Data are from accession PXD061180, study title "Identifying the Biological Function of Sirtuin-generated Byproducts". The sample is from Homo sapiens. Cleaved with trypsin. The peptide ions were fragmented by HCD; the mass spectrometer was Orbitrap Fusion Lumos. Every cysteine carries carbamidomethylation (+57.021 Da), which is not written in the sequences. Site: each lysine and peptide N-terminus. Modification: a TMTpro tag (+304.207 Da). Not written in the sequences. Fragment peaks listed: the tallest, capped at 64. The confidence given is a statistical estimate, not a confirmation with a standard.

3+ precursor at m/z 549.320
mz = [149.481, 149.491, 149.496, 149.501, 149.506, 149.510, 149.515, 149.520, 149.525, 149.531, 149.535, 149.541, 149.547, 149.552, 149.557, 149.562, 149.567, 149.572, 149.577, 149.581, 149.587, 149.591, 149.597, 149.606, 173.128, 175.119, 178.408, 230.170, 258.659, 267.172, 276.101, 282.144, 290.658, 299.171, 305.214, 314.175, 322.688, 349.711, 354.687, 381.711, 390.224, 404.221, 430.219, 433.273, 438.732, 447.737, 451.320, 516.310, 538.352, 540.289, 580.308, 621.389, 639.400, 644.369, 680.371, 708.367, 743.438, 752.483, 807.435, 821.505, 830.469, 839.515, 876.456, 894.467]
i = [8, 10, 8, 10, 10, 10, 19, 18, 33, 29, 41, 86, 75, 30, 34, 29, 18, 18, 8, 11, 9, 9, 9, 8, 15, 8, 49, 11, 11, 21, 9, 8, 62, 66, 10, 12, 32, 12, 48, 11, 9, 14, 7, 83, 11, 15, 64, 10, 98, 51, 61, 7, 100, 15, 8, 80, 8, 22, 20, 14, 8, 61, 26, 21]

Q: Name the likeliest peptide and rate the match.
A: QM[Oxidation]QVSLTSK (prob. 0.99)

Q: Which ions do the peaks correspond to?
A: y1 451.320; y2 538.352; y3 639.400; y4 752.483; y5 839.515; b1 433.273; b2 580.308; b3 708.367; b4 807.435; b5 894.467; y3-18 621.389; y5-18 821.505; b2-64 516.310; b3-64 644.369; b4-64 743.438; b5-64 830.469; b5-18 876.456; a3 680.371; whole tag 305.214

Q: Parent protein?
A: Proteinase-activated receptor 2 (F2RL1, P55085), residues 369 to 377.

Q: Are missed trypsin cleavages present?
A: No, none.